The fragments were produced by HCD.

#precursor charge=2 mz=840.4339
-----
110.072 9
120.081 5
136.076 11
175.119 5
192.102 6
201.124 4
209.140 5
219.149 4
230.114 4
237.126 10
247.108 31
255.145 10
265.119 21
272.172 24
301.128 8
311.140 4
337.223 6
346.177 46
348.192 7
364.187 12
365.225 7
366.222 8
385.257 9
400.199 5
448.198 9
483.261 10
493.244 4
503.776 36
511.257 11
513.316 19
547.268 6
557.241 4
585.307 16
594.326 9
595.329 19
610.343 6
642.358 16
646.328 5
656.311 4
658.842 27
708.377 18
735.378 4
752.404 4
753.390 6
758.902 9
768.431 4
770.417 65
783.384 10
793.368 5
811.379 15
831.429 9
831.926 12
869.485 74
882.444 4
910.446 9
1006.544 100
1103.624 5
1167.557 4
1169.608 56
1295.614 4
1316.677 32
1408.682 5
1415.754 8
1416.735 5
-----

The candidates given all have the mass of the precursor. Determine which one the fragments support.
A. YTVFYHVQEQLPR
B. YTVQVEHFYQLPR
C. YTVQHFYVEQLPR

Final answer: A, YTVFYHVQEQLPR. The b and y ion matches total 24 for A, 14 for B and 15 for C.

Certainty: 99%
Matched peaks:
110.07: imm H
120.08: imm F
136.08: imm Y
175.12: y1
201.12: internal-TV
237.13: a2
247.11: b2-H2O
255.15: y2-NH3
265.12: b2
272.17: y2
301.13: internal-YH
311.14: internal-FY
346.18: b3-H2O
348.19: internal-TVF
364.19: b3
385.26: y3
400.20: internal-YHV
448.20: internal-FYH
483.26: a4
493.24: b4-H2O
503.78: y8++
511.26: b4
513.32: y4
547.27: internal-VFYH
585.31: y9++
642.36: y5
656.31: b5-H2O
658.84: y10++
708.38: y11++
752.40: y6-H2O
753.39: y6-NH3
758.90: y12++
770.42: y6
783.38: a6
793.37: b6-H2O
811.38: b6
831.43: precursor-H2O++
831.93: precursor-NH3++
869.49: y7
910.45: b7
1006.54: y8
1167.56: b9
1169.61: y9
1295.61: b10
1316.68: y10
1408.68: b11
1415.75: y11